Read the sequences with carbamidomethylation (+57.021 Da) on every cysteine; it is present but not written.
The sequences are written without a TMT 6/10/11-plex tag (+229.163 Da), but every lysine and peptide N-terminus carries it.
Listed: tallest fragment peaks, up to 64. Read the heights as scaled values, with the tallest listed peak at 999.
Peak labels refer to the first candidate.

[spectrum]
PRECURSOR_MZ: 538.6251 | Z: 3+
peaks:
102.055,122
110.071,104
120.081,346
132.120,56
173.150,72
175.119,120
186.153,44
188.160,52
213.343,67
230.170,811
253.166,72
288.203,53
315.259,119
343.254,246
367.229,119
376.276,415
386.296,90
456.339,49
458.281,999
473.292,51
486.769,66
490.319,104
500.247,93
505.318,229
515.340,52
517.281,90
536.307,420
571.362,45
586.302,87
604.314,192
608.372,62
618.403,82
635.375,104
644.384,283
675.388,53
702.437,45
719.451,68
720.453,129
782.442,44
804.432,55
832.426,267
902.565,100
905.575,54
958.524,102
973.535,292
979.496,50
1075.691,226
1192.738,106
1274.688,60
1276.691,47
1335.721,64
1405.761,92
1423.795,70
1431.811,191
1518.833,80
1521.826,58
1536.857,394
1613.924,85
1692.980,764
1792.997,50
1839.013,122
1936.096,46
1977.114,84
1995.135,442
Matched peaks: [(376.276, "y1+"), (536.307, "y2+"), (635.375, "y3+"), (782.442, "y4+"), (517.281, "b3+"), (604.314, "b4+"), (832.426, "b6+"), (979.496, "b7+"), (586.302, "b4-H2O+"), (804.432, "a6+"), (102.055, "imm(E)"), (120.081, "imm(F)"), (230.170, "cleaved tag")]
Best match: TGESVEFVCK [high]
PTMs: only the fixed ones; Elemental formula: C65[13C]8H118N14[15N]2O22S; Calculated mass: 1612.8536 Da; Precursor error: -0.1 ppm; Bond coverage: 6 of 9; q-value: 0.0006; Protein's organism: Homo sapiens; Neutral mass: 1612.853 Da

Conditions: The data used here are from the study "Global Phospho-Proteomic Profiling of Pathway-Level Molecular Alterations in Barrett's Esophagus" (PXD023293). Sample: Homo sapiens. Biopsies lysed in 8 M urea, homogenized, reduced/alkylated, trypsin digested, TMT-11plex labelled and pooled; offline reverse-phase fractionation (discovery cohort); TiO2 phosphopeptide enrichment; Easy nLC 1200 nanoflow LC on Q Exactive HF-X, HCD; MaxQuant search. Conditions of this sample: material: esophageal biopsy; multiplexed: Barrett's esophagus, paired adjacent normal and non-Barrett's control biopsies. Proteolysis was carried out with trypsin. The instrument used was Q Exactive HF-X. Fragment peaks have been charge-reduced to 1+ wherever their charge could be determined.